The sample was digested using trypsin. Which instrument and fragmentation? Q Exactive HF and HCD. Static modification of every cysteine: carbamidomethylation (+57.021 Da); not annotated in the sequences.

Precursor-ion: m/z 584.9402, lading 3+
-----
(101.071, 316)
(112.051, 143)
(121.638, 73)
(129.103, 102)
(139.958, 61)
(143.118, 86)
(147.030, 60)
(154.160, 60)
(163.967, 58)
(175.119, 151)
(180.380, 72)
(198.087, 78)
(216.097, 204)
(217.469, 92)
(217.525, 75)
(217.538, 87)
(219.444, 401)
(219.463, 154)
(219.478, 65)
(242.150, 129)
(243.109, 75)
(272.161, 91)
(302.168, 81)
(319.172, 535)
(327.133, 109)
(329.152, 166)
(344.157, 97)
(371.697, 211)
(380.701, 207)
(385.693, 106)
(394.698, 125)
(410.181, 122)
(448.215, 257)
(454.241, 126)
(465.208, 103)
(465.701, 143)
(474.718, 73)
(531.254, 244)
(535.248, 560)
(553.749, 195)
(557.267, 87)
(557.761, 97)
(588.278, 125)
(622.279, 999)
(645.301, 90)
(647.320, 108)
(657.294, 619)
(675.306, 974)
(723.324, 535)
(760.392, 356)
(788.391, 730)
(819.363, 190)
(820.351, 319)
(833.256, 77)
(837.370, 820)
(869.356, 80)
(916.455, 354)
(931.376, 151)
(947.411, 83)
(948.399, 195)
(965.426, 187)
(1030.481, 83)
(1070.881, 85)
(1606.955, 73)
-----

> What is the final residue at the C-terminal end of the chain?
R = arginine.

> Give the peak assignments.
mz,ion
175.119,y1
319.172,y3
448.215,y4
535.248,y5
622.279,y6
723.324,y7
837.370,y8
965.426,y9
531.254,b5
588.278,b6
675.306,b7
788.391,b8
394.698,b8^2+
916.455,b9
1030.481,b10
216.097,y4-NH3^2+
819.363,y8-H2O
820.351,y8-NH3
410.181,y8-H2O^2+
947.411,y9-H2O
948.399,y9-NH3
657.294,b7-H2O
329.152,b7-H2O^2+
385.693,b8-H2O^2+
557.267,b11-H2O^2+
557.761,b11-NH3^2+
760.392,a8
242.150,LQ internal
243.109,QN internal
344.157,QNT internal
101.071,imm. Q

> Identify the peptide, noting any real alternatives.
GRTTDGSLQNTSSEGSR [secure, 99%]